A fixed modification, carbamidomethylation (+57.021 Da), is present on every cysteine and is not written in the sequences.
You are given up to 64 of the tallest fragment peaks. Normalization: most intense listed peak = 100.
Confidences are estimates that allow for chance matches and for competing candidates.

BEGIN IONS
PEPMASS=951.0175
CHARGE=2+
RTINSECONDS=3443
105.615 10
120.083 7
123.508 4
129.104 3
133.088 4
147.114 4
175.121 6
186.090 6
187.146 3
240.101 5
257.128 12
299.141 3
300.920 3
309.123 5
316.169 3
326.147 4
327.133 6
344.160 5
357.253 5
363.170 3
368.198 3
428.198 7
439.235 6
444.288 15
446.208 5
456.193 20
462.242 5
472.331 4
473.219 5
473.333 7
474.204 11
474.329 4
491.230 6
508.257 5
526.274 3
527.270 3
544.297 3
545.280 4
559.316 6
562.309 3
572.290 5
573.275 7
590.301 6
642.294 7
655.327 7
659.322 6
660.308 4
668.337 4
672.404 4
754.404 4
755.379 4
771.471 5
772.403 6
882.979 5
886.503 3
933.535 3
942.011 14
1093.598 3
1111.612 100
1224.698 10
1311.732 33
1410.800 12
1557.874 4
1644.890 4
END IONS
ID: QGASFVSIPQDVIDSPIK (confident, 99%)
Modifications: none | Molecular formula: C85H137N21O28 | Share of listed intensity explained: 70% | Bonds covered: 14 of 17 | Measured neutral mass: 1900.020 Da | Residues whose order the peaks leave open: Q1-G2, P9-Q10, P16-I17
Assignments: imm. F 120.083; y1-H2O 129.104; y1 147.114; b2 186.090; b3-NH3 240.101; b3 257.128; b4-H2O 326.147; b4-NH3 327.133; b4 344.160; y3 357.253; int(GASF) 363.170; y4 444.288; b5-H2O 473.219; b5-NH3 474.204; b5 491.230; y5 559.316; a6 562.309; b6-H2O 572.290; b6-NH3 573.275; b6 590.301; b7-H2O 659.322; b7-NH3 660.308; int(PQDVID) 668.337; y6 672.404; y7 771.471; b8-H2O 772.403; y8 886.503; p-H2O^2 942.011; y10-H2O 1093.598; y10 1111.612; y11 1224.698; y12 1311.732; y13 1410.800; y14 1557.874; y15 1644.890

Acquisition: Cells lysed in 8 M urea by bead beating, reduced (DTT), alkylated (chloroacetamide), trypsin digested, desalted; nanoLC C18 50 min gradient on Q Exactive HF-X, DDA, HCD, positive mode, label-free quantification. Sample conditions: material: bacterial cells; medium: meat simulation medium; time: exponential growth phase. The peptides come from proteins digested with trypsin. Acquisition details: instrument Q Exactive HF-X, fragmentation HCD.